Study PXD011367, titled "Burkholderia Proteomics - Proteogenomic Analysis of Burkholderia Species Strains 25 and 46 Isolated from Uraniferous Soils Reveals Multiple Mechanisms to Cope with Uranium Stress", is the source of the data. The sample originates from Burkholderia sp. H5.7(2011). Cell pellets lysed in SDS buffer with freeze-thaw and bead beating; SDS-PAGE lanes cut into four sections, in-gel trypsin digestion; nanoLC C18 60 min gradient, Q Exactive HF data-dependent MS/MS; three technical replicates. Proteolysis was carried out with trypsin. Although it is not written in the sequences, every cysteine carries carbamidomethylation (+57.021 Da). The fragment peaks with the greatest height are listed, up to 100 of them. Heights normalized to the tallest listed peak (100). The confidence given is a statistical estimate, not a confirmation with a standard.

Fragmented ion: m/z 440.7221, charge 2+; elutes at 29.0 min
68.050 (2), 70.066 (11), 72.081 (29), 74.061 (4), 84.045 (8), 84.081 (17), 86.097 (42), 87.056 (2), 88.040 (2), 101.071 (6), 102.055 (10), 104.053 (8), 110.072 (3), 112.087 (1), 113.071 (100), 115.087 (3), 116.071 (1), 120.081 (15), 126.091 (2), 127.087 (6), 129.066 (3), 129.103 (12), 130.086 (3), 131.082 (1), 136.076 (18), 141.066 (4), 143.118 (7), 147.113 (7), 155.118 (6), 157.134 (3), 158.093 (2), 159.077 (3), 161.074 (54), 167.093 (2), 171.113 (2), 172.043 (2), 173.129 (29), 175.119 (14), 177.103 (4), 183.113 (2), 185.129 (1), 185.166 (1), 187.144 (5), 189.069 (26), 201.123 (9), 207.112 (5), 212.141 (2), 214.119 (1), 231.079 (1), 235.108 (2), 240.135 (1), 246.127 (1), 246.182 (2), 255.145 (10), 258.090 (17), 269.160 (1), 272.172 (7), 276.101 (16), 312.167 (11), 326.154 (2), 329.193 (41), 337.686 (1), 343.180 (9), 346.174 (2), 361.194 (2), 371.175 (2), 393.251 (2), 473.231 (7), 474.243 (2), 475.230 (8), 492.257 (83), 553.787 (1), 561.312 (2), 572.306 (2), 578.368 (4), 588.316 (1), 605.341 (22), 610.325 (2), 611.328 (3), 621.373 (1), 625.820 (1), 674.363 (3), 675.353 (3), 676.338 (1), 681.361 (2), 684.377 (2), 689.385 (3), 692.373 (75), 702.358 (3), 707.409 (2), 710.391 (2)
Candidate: GMSLYGPR (prob. 99%)
Formula: C38H61N11O11S
Theoretical neutral mass: 879.4273 Da
Precursor mass error: +2.7 ppm
Matched intensity: 60%
Bonds covered: 6 of 7
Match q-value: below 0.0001
Neutral mass: 879.430 Da
Identified fragments: [(70.066, "immonium P"), (86.097, "immonium L/I"), (104.053, "immonium M"), (112.087, "immonium R-NH3"), (136.076, "immonium Y"), (158.093, "y1-NH3"), (161.074, "a2"), (173.129, "internal SL-CO"), (175.119, "y1"), (183.113, "internal SL-H2O"), (189.069, "b2"), (201.123, "internal SL"), (255.145, "y2-NH3"), (258.090, "b3-H2O"), (272.172, "y2"), (276.101, "b3"), (312.167, "y3-NH3"), (329.193, "y3"), (337.686, "y6-H2O^2"), (371.175, "b4-H2O"), (474.243, "y4-H2O"), (475.230, "y4-NH3"), (492.257, "y4"), (588.316, "y5-NH3"), (605.341, "y5"), (674.363, "y6-H2O"), (675.353, "y6-NH3"), (692.373, "y6")]